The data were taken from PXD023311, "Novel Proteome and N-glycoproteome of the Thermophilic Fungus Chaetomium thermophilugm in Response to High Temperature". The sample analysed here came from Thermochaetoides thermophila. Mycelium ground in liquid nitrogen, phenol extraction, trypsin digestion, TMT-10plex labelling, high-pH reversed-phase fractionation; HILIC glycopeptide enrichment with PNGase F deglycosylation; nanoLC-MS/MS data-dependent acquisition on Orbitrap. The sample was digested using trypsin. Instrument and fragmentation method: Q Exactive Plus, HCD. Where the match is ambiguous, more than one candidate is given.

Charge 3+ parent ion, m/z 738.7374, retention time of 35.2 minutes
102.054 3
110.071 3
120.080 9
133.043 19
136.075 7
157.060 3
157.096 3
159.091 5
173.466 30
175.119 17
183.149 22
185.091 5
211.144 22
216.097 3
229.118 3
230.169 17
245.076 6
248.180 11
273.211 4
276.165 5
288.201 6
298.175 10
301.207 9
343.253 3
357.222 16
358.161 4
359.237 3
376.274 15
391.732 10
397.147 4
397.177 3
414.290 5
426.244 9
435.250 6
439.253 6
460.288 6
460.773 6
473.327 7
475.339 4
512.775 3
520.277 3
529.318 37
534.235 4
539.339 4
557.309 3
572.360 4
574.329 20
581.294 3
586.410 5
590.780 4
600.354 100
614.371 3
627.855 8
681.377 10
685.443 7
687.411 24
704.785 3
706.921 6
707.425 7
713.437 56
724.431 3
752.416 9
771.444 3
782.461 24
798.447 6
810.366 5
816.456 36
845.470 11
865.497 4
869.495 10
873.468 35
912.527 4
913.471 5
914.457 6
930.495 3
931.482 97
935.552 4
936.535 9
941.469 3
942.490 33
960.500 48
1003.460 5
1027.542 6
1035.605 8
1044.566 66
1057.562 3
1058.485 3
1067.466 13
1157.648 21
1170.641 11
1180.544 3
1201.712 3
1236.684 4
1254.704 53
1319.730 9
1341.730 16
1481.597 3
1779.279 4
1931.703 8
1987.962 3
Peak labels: [(175.119, "y1"), (288.201, "y2"), (359.237, "y3"), (460.288, "y4"), (574.329, "y5"), (687.411, "y6"), (816.456, "y7"), (931.482, "y8"), (1044.566, "y9"), (1157.648, "y10"), (1254.704, "y11"), (627.855, "y11++"), (1341.730, "y12"), (301.207, "b1"), (414.290, "b2"), (529.318, "b3"), (600.354, "b4"), (713.437, "b5"), (873.468, "b6"), (960.500, "b7"), (1057.562, "b8"), (1170.641, "b9"), (798.447, "y7-H2O"), (913.471, "y8-H2O"), (914.457, "y8-NH3"), (1027.542, "y9-NH3"), (1236.684, "y11-H2O"), (942.490, "b7-H2O"), (273.211, "a1"), (572.360, "a4"), (685.443, "a5"), (845.470, "a6"), (157.096, "internal-SP-CO"), (183.149, "internal-PL-CO"), (185.091, "internal-SP"), (211.144, "internal-PL"), (216.097, "internal-NT"), (229.118, "internal-LN(deam)"), (245.076, "internal-DE"), (298.175, "internal-SPL"), (358.161, "internal-IDE"), (439.253, "internal-PLID"), (681.377, "internal-PLIDEL"), (102.054, "imm(E)"), (133.043, "imm(C(cam))"), (230.169, "whole tag")]
Candidates:
1. (tmt)-ALN(deam)ALC(cam)SPLIDELNTALR (confident, 99%)
Mods: a TMT 6/10/11-plex tag on the N-terminus, deamidation on N3 and carbamidomethylation on C6; Elemental formula: C93[13C]4H165N24[15N]O31S; Calculated mass: 2213.1929 Da; Mass error: -1.1 ppm; Matched intensity: 72%; Organism: Chaetomium thermophilum; Observed mass: 2213.190 Da